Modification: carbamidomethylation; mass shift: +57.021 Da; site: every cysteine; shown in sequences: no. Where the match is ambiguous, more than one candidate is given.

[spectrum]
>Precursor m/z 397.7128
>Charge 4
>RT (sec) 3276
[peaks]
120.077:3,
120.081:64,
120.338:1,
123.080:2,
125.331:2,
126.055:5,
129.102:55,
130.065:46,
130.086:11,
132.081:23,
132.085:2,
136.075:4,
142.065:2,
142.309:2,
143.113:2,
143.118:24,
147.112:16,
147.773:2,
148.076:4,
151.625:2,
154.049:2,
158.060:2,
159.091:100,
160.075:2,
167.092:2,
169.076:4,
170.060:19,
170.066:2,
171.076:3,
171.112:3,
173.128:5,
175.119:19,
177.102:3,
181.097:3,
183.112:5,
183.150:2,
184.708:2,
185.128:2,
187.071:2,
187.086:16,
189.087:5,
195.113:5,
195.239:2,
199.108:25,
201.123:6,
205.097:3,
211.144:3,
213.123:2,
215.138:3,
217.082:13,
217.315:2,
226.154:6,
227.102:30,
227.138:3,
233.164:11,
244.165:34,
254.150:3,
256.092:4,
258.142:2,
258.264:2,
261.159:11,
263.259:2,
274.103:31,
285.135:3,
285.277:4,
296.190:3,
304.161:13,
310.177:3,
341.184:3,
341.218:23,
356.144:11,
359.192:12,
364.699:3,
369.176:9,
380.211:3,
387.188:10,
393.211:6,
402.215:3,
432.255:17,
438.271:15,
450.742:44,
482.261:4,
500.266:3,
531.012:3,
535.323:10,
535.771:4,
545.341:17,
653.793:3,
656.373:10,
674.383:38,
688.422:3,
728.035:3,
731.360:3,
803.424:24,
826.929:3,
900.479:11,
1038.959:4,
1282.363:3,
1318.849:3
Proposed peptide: ISEGIWPEEIKER isolated at M+2
Confidence in the match: 99%
Chemical formula: C71H112N18O23
Calculated mass: 1584.8148 Da
From protein: Dolichyl-diphosphooligosaccharide--protein glycosyltransferase subunit STT3 (STT3, P39007)
Location: 593-605
Peak labels:
  159.091 imm W
  173.128 a2
  175.119 y1
  183.112 b2-H2O
  201.123 b2
  256.092 int SEG-H2O
  274.103 int SEG
  304.161 y2
  356.144 int PEE
  359.192 a4
  369.176 b4-H2O
  387.188 b4
  393.211 y6-H2O 2+
  402.215 y6 2+
  432.255 y3
  450.742 y7 2+
  482.261 b5-H2O
  500.266 b5
  545.341 y4
  656.373 y5-H2O
  674.383 y5
  803.424 y6
  900.479 y7

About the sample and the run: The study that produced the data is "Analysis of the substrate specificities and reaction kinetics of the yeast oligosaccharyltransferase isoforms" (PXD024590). Sample origin: Saccharomyces cerevisiae. Sample details: strain: BY4742 derivative; material: purified oligosaccharyltransferase complex; genotype: OST3 complex only (ost6 deletion, OST3 overexpression, OST4-1D4 tag); extract: tryptic peptides, EndoH deglycosylated. Digestion enzyme: trypsin. Precursors were fragmented using HCD; instrument: Q Exactive.